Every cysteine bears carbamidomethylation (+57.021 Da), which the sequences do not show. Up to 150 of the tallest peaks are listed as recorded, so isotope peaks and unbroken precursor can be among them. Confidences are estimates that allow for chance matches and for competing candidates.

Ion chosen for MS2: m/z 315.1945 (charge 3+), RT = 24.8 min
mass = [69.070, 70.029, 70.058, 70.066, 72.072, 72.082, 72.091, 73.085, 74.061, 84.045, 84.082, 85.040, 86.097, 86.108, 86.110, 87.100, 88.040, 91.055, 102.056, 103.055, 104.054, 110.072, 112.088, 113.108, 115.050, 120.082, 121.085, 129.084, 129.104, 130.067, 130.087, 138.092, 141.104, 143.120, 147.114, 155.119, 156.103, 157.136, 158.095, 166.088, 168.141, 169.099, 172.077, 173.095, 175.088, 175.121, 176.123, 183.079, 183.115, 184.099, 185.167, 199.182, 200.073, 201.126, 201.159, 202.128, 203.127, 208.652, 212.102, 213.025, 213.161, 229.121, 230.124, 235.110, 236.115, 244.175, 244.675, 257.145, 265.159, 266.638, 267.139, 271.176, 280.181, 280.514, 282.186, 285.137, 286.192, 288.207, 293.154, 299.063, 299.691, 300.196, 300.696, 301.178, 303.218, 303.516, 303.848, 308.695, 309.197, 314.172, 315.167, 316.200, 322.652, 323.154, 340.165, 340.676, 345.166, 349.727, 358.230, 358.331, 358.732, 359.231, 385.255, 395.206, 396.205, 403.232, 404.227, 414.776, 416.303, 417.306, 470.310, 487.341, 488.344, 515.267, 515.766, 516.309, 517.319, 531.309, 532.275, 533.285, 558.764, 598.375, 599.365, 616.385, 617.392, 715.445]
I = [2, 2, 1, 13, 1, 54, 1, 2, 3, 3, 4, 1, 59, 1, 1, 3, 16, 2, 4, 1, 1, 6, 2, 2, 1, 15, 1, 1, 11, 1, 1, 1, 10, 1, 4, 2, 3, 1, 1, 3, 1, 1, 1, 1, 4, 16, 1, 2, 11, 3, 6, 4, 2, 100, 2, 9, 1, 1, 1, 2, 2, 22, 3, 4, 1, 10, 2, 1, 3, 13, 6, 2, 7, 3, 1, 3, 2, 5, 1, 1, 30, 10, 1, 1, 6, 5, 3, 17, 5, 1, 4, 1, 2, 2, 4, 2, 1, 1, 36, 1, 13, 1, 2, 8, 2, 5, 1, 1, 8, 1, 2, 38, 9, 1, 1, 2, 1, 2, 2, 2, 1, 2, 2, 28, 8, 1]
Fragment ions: imm. V = 72.082 | imm. V iso1 = 73.085 | imm. E-H2O = 84.045 | imm. K-NH3 = 84.082 | imm. L/I = 86.097 | imm. L/I iso1 = 87.100 | a1 = 88.040 | imm. E = 102.056 | imm. R-NH3 = 112.088 | y1-NH3 = 158.095 | y1 = 175.121 | y1 iso1 = 176.123 | LV-CO internal = 185.167 | a2 = 201.126 | a2 iso1 = 202.128 | y3^2 = 208.652 | LV internal = 213.161 | b2 = 229.121 | b2 iso1 = 230.124 | y4^2 = 244.175 | y4^2 iso1 = 244.675 | y2-NH3 = 286.192 | y5-H2O^2 = 299.691 | a3 = 300.196 | y2 = 303.218 | y5^2 = 308.695 | y5^2 iso1 = 309.197 | EAL internal = 314.172 | y6^2 = 358.230 | y6^2 iso1 = 358.732 | y6^2 iso2 = 359.231 | y7^2 = 414.776 | y3 = 416.303 | y3 iso1 = 417.306 | y4-NH3 = 470.310 | y4 = 487.341 | y4 iso1 = 488.344 | y5-H2O = 598.375 | y5 = 616.385 | y5 iso1 = 617.392
Matches:
1. DLVEALKR [99%]
Modified residues: none; Elemental formula: C41H74N12O13; Theoretical neutral mass: 942.5498 Da; Error: +12.5 ppm; Bond coverage: 7 of 7; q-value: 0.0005; Protein: F-actin-capping protein subunit beta (CAPZB, P47756); Residues: 261-268; Organism: Homo sapiens; Specificity: one end was not made by the enzyme; Stretches of unproven order: none

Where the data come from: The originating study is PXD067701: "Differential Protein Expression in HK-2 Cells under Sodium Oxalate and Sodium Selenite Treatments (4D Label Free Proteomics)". Sample source (organism): Homo sapiens. Recorded for this sample: strain: HK-2; material: cells. Digested with trypsin. Acquired on Q Exactive with HCD.